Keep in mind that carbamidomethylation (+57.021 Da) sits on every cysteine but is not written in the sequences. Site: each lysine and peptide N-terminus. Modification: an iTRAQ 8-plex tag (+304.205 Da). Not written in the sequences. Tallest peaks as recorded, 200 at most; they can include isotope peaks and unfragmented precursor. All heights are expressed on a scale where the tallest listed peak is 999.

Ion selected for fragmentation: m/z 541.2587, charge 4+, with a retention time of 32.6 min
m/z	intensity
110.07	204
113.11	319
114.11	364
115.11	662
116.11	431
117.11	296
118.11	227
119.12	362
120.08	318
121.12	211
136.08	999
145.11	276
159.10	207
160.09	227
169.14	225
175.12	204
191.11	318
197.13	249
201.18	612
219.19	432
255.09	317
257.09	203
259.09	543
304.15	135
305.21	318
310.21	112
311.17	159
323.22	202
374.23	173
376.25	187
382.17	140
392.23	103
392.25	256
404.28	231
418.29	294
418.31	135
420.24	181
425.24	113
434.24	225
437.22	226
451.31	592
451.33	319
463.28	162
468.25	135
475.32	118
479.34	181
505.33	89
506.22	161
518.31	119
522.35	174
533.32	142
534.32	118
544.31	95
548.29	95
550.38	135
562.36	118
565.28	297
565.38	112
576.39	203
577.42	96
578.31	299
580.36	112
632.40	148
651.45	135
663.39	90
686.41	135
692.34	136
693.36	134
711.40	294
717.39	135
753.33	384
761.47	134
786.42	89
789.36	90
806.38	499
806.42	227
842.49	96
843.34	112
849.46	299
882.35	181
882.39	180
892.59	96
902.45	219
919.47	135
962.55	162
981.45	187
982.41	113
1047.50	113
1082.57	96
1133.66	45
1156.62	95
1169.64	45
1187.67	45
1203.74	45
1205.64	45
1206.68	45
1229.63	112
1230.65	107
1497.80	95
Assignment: SADNNLYVVEGMQFDR
Conf.: 99%
Mods: only the fixed ones | Error: -16.6 ppm | Explained intensity: 35% | Observed mass: 2161.006 Da
Ion assignments: tag reporter 113.11, tag reporter 114.11, tag reporter 115.11, tag reporter 116.11, tag reporter 117.11, tag reporter 118.11, tag reporter 119.12, tag reporter 121.12, imm(Y) 136.08, y1+ 175.12, b1+ 392.25, y3+ 437.22, b2+ 463.28, y4+ 565.28, b3+ 578.31, b4+ 692.34, y6+ 753.33, b5-NH3+ 789.36, b5+ 806.38, y7+ 882.39, b6-NH3+ 902.45, b6+ 919.47, y8+ 981.45, b7+ 1082.57

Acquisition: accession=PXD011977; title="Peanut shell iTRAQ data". Sample organism: Arachis hypogaea. Conditions of this sample: run type: fraction series; material: shell; extract: high-pH reversed-phase peptide fraction; itraq channels: mixed treatment conditions. enzyme=trypsin. Instrument: TripleTOF 5600.